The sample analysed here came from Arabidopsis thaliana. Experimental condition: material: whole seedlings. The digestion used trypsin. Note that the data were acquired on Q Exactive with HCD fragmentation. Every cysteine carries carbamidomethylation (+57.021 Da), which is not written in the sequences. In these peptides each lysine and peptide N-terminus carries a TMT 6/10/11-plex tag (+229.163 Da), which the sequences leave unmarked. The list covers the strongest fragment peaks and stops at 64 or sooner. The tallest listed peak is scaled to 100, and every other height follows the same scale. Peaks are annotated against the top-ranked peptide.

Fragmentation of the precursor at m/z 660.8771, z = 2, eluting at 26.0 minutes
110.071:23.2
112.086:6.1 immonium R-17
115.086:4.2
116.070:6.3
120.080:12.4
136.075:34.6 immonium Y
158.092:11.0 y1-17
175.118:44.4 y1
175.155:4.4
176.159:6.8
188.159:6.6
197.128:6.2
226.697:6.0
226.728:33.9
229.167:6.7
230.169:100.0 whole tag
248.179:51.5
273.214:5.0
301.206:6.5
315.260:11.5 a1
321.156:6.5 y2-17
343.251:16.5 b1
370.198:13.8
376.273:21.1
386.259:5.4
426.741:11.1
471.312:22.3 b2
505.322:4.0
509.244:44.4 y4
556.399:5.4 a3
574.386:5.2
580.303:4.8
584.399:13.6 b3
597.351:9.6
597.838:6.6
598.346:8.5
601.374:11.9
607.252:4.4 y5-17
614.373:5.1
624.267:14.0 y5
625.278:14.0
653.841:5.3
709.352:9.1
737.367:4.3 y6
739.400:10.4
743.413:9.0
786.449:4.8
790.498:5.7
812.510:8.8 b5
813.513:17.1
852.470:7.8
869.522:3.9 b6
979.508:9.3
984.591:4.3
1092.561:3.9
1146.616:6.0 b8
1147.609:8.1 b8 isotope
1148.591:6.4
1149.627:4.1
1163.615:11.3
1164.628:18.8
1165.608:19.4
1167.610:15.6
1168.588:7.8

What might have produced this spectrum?
LQILN[+0.9840]GNYR
ID confidence: very strong, 99%
Not ruled out: nothing close

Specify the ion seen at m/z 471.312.
The peak at m/z 471.312 is assigned to b2, which represents the first 2 residues (LQ), charge 1+.

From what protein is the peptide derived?
non-specific serine/threonine protein kinase (C24_LOCUS9561, A0A5S9X3M0), residues 263 to 271; it is shared, with other genes numbering 2.